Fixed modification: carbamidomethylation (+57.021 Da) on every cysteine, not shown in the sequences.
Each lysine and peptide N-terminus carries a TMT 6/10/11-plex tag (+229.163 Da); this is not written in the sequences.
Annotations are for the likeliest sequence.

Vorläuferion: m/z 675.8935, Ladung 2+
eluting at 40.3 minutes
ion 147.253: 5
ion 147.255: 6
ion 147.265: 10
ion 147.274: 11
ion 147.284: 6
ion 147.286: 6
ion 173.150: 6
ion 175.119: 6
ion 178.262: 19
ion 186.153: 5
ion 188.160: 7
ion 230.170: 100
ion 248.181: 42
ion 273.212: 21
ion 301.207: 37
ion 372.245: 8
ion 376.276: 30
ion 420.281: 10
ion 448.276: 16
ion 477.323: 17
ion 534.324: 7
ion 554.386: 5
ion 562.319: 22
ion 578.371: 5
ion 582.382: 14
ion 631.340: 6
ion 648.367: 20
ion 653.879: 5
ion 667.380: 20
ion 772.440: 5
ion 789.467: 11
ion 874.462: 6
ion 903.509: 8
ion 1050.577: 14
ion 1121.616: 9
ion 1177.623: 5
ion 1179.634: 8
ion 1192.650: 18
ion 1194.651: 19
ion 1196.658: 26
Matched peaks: intact tag = 230.170; a1 = 273.212; b1 = 301.207; y1 = 376.276; a2 = 420.281; b2 = 448.276; y2 = 477.323; a3 = 534.324; b3 = 562.319; y3 = 578.371; precursor-NH3^2 = 667.380; y5-NH3 = 772.440; y5 = 789.467; b6 = 874.462; y6 = 903.509; y7 = 1050.577
Ranked matches: {"AFNNPTTK": "high, 98%"}
Theoretical neutral mass: 1349.7709 Da
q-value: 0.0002
Taxon: Cricetulus griseus
Observed mass: 1349.772 Da
Stretches of unproven order: N4-P5

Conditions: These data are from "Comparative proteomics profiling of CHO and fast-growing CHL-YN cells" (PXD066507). Sample organism: Cricetulus griseus. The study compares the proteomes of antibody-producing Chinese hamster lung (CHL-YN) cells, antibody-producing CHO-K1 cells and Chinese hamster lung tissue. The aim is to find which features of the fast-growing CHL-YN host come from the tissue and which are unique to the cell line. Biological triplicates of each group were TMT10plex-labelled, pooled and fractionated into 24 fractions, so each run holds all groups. Sample conditions: tmt channels: CHO-K1-IgG cells, CHL-YN-IgG cells, lung tissue (triplicates); fraction: 12. The protease used was trypsin. These are HCD spectra acquired on Orbitrap Fusion Lumos.